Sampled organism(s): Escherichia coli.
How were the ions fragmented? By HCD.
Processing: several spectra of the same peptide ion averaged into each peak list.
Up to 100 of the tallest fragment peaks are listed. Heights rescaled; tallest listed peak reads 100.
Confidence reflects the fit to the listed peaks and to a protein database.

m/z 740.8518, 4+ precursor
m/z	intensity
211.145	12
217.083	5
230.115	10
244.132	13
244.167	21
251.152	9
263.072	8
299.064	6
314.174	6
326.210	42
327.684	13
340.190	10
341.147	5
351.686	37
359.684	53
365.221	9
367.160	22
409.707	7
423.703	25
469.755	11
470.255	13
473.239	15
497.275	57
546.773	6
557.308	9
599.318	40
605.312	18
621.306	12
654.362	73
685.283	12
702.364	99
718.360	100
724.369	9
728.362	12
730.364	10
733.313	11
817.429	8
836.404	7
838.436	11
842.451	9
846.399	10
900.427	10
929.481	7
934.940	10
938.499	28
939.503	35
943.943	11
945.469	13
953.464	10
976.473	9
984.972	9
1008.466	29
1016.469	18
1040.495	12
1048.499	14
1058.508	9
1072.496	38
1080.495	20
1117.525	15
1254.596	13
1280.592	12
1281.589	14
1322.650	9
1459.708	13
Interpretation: M[Oxidation]RHYEIVFMVHPDQSEQVPGM[Oxidation]IER, probability 98%
Modified residues: oxidation on M1 and oxidation on M21
Elemental formula: C128H198N36O39S3
Explained intensity: 43%
Bond coverage: 13 of 23
Organism: Escherichia coli
Ions assigned: [(621.306, "y5"), (718.360, "y6"), (359.684, "y6 2+"), (817.429, "y7"), (934.940, "y16 2+"), (733.313, "b5"), (367.160, "b5 2+"), (846.399, "b6"), (423.703, "b6 2+"), (945.469, "b7"), (473.239, "b7 2+"), (546.773, "b8 2+"), (1322.650, "b10"), (1459.708, "b11"), (730.364, "b11 2+"), (836.404, "b13 2+"), (900.427, "b14 2+"), (943.943, "b15 2+"), (1008.466, "b16 2+"), (1072.496, "b17 2+"), (557.308, "y5-CH4SO"), (654.362, "y6-CH4SO"), (327.684, "y6-CH4SO 2+"), (341.147, "int PDQ"), (685.283, "int PDQSEQ")]